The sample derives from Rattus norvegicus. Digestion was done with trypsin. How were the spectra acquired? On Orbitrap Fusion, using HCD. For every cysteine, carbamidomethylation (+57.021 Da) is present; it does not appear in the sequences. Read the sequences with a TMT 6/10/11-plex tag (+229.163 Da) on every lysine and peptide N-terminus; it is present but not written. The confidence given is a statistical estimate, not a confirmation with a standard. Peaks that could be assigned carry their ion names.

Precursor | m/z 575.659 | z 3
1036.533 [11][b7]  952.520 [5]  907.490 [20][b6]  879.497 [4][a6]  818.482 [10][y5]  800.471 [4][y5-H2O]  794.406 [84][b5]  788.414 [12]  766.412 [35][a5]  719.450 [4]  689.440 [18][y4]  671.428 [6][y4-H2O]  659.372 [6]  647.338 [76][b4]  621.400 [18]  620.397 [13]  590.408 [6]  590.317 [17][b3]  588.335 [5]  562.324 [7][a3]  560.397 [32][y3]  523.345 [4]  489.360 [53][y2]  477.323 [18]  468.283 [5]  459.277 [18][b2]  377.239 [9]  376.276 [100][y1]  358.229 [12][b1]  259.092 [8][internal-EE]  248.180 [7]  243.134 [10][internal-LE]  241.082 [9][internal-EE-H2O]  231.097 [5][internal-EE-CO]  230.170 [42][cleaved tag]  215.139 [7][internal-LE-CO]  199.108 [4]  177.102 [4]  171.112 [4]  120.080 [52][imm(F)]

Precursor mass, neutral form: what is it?
In daltons, 1723.955, from (m/z − 1.00728) × 3.

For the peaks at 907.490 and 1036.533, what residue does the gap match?
The two peaks differ by 129.043; this matches glutamate (E), residue mass 129.043.

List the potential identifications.
QTMGFLEEALK (99%)

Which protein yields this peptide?
Exocyst complex component 8 (Exoc8, O54924), residues 614 to 624.